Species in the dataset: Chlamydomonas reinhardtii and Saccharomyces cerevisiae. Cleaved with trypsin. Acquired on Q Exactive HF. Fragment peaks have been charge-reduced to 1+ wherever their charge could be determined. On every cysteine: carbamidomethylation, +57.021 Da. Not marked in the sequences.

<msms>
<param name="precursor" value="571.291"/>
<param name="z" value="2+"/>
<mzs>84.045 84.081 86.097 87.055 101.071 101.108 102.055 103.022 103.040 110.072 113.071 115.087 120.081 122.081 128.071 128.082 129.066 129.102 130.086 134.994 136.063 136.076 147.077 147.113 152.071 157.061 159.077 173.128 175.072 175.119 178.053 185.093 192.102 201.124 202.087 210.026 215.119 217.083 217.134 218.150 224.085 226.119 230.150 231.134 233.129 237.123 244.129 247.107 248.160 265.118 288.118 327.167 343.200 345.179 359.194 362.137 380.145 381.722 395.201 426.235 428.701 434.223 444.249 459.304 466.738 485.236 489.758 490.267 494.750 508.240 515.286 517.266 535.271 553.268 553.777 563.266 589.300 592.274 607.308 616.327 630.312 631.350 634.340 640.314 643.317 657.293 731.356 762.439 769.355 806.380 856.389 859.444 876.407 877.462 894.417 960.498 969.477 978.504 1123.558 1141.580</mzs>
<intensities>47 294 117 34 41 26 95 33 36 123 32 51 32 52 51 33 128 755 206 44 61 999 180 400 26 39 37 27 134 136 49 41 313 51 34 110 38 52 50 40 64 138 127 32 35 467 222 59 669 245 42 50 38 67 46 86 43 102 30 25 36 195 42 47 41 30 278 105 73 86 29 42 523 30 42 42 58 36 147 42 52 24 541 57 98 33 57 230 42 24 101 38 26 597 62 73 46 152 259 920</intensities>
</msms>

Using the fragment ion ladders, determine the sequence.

The precursor at m/z 571.291 with charge 2+ has a neutral mass of 1140.567 Da.

Beginning at water plus a proton (19.018), read the y ions from the C-terminus:
y1 147.113: +128.095 = K
y2 248.160: +101.047 = T
y(n) 434.223: +186.063 = tentatively W, or A + D, or E + G, order unknown
y(n) 535.271: +101.048 = T
y(n) 634.340: +99.069 = V
y(n) 762.439: +128.099 = K
y(n) 877.462: +115.023 = D
y(n) 978.504: +101.042 = T
Interval from the last y ion to the full peptide (MH+): 163.07 = Y

Starting from a proton (1.007), the b series reads from the N-terminus:
b2 265.118: +264.111 = tentatively T + Y, order unknown
b3 380.145: +115.027 = D
b4 508.240: +128.095 = K
b5 607.308: +99.068 = V
b(n) 894.417: +287.109 = tentatively T + W, order unknown
Final b -> MH+ less water: 229.15 = tentatively K + T, order unknown

Result: YTDKVT{186.063}TK, incomplete where a mass is shown.

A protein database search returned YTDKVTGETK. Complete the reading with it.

186.063: GE, 186.064 by calculation
The whole peptide comes to 1140.566 Da, against 1140.567 measured.

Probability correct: 0.99
Ions assigned: 147.113 = y1, 248.160 = y2, 434.223 = y4, 535.271 = y5, 634.340 = y6, 762.439 = y7, 381.722 = y7++, 877.462 = y8, 978.504 = y9, 489.758 = y9++, 265.118 = b2, 380.145 = b3, 508.240 = b4, 607.308 = b5, 894.417 = b8, 129.102 = y1-H2O, 130.086 = y1-NH3, 230.150 = y2-H2O, 231.134 = y2-NH3, 359.194 = y3-H2O, 517.266 = y5-H2O, 616.327 = y6-H2O, 859.444 = y8-H2O, 960.498 = y9-H2O, 247.107 = b2-H2O, 362.137 = b3-H2O, 589.300 = b5-H2O, 876.407 = b8-H2O, 237.123 = a2, 1141.580 = precursor, 159.077 = int(TG), 173.128 = int(VT-CO), 201.124 = int(VT), 217.083 = int(TD), 244.129 = int(DK), 288.118 = int(TGE), 327.167 = int(TDK-H2O), 343.200 = int(DKV), 345.179 = int(TDK), 444.249 = int(TDKV), 84.045 = immonium E-H2O, 84.081 = immonium K-NH3, 101.108 = immonium K, 102.055 = immonium E, 136.076 = immonium Y